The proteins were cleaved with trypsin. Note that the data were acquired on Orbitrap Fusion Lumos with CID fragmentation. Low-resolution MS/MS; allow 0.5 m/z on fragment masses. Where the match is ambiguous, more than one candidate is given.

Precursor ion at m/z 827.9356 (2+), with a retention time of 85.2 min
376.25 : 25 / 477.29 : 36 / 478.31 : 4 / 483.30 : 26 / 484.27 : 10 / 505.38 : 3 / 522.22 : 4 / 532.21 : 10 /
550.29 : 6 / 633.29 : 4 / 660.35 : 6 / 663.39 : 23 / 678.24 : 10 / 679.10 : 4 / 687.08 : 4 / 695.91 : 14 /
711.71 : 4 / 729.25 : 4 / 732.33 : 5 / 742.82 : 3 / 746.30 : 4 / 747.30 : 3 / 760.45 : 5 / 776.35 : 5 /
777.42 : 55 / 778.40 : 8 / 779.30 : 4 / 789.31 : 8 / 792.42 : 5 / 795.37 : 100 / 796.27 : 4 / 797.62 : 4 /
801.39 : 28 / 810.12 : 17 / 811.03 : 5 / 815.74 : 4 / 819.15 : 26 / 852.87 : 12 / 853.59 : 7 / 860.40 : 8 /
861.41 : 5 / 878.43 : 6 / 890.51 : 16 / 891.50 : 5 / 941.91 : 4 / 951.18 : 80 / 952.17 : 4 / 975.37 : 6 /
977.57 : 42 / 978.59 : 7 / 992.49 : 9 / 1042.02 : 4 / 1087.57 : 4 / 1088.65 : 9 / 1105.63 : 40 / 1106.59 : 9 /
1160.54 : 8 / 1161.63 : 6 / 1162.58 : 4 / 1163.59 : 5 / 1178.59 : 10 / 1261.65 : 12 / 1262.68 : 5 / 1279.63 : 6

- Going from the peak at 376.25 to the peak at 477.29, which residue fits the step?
  The gap amounts to 101.04; the matching residue is threonine (T) at residue mass 101.05.

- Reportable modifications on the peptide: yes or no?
  Yes, namely a TMT 6/10/11-plex tag on K12.

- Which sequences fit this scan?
  YTEGVQSLNWTK[+229.1629]
Probability: 99%
Alternatives: none close

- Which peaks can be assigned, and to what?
  376.25 (y1), 477.29 (y2), 478.31 (y2 13C), 522.22 (a5), 532.21 (b5-18), 550.29 (b5), 660.35 (b6-18), 663.39 (y3), 678.24 (b6), 679.10 (b6 13C), 695.91 (y10^2+), 760.45 (y4-17), 777.42 (y4), 778.40 (y4 13C), 819.15 (p-18^2+), 860.40 (b8-18), 878.43 (b8), 890.51 (y5), 891.50 (y5 13C), 975.37 (b9-17), 977.57 (y6), 978.59 (y6 13C), 992.49 (b9), 1087.57 (y7-18), 1088.65 (y7-17), 1105.63 (y7), 1106.59 (y7 13C), 1160.54 (b10-18), 1178.59 (b10), 1261.65 (y9), 1279.63 (b11)

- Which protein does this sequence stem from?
  FACT complex subunit SPT16 (SUPT16H, Q9Y5B9), residues 893 to 904.

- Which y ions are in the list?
  y1, y2, y3, y4, y5, y6, y7, y9 and y10.

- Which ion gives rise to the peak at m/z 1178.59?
  Assignment for m/z 1178.59: b10, i.e. the first 10 residues (YTEGVQSLNW), charge 1+.

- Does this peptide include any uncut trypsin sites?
  None present.